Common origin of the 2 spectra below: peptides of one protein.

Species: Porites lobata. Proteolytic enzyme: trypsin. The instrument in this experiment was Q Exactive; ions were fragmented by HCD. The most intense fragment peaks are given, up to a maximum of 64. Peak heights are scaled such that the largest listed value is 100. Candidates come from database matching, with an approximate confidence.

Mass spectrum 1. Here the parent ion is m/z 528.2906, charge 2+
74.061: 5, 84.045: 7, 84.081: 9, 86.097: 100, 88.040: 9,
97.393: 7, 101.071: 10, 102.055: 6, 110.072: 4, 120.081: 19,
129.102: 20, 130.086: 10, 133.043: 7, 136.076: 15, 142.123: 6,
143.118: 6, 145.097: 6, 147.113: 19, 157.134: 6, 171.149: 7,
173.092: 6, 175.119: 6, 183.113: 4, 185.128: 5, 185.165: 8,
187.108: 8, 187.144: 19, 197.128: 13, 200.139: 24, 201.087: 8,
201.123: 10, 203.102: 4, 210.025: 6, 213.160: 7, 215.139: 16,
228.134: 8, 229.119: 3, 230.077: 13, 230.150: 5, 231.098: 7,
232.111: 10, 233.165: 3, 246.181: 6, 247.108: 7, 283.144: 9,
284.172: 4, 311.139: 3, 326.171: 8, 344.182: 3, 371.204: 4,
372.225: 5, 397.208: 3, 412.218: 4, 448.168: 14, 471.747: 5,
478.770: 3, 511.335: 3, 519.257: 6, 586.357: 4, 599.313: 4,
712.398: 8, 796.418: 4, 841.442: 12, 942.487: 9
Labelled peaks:
ion	m/z
imm T	74.061
imm E-H2O	84.045
imm K-NH3	84.081
imm L/I	86.097
imm D	88.040
imm E	102.055
imm H	110.072
y1-H2O	129.102
y1-NH3	130.086
y1	147.113
internal-IS-H2O	183.113
a2	187.144
b2-H2O	197.128
internal-IS	201.123
internal-TE-CO	203.102
b2	215.139
internal-LD	229.119
internal-TE	231.098
y2	284.172
b3-H2O	326.171
b3	344.182
y3	371.204
y7-H2O++	412.218
y8++	471.747
y5	599.313
y6	712.398
y7	841.442
y8	942.487
Call: LTELDISHK
Confidence: confident, 99%

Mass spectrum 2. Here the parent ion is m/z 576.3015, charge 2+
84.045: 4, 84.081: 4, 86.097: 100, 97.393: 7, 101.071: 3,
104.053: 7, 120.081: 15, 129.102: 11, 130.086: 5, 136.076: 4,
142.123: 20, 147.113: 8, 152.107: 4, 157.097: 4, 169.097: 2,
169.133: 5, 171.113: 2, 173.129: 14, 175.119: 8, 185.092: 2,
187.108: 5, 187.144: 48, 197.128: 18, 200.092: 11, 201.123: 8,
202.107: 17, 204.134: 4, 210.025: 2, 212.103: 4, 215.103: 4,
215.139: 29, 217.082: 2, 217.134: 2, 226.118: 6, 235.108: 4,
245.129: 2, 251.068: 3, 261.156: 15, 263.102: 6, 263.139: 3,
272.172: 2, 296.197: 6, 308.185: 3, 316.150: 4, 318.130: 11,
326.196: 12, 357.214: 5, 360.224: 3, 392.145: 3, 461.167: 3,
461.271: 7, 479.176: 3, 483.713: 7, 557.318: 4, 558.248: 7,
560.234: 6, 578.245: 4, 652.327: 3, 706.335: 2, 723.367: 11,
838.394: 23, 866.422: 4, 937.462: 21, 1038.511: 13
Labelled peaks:
ion	m/z
imm K-NH3	84.081
imm L/I	86.097
imm F	120.081
y1-H2O	129.102
y1-NH3	130.086
y1	147.113
internal-TV-CO	173.129
internal-VD-CO	187.108
a2	187.144
b2-H2O	197.128
internal-TV	201.123
internal-VD	215.103
b2	215.139
internal-DT	217.082
internal-DF-CO	235.108
y2	261.156
internal-DF	263.102
b3-H2O	296.197
internal-TVD	316.150
y3	360.224
y4	461.271
internal-DFDT	479.176
y6-NH3	706.335
y6	723.367
y7	838.394
y8	937.462
y9	1038.511
Call: ITVDFDTVNK
Confidence: confident, 99%

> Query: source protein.
Glycine--tRNA ligase (PLOB_00013462, A0ABN8R6M3).

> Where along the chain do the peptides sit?
LTELDISHK (649-657), ITVDFDTVNK (681-690).

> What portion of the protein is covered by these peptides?
In residues: 19 of 745, or 3%.